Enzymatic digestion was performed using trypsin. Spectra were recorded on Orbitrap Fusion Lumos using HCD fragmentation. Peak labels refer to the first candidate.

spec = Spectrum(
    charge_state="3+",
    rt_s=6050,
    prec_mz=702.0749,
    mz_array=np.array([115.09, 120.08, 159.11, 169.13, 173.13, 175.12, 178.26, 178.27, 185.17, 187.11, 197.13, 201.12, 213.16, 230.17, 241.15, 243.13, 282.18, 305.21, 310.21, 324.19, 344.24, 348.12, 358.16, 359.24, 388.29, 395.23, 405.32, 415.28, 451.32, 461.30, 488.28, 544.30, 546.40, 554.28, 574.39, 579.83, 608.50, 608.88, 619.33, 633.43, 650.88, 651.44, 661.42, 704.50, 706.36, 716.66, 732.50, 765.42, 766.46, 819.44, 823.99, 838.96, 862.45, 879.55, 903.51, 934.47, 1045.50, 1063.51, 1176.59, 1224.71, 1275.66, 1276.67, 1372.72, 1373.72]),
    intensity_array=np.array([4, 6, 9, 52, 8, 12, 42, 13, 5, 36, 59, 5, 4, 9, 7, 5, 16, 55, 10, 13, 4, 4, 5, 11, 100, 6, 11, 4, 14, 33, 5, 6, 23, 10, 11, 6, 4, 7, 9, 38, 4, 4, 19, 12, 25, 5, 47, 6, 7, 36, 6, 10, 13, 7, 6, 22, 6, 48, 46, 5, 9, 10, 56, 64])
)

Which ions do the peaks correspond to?
159.11 a2, 175.12 y1, 187.11 b2, 282.18 b3-H2O, 305.21 whole tag, 310.21 internal PVI, 348.12 internal SME, 358.16 internal IED, 359.24 y3, 415.28 b5²⁺, 488.28 y4, 554.28 internal PVIED, 619.33 y5, 633.43 internal SLK[+304.2071], 704.50 a4, 706.36 y6, 732.50 b4, 819.44 y7, 934.47 y8, 1045.50 y9-H2O, 1063.51 y9, 1176.59 y10, 1275.66 y11, 1276.67 y11+i, 1372.72 y12, 1373.72 y12+i

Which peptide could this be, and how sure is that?
VSLK[+304.2071]PVIEDLSMELAR [high]

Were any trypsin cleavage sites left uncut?
None were missed.

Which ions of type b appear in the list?
b2, b4 and b5.

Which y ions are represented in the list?
y1, y3, y4, y5, y6, y7, y8, y9, y10, y11 and y12.

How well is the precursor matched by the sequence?
The calculated m/z equals 702.0717; accordingly, the error equals +4.5 ppm.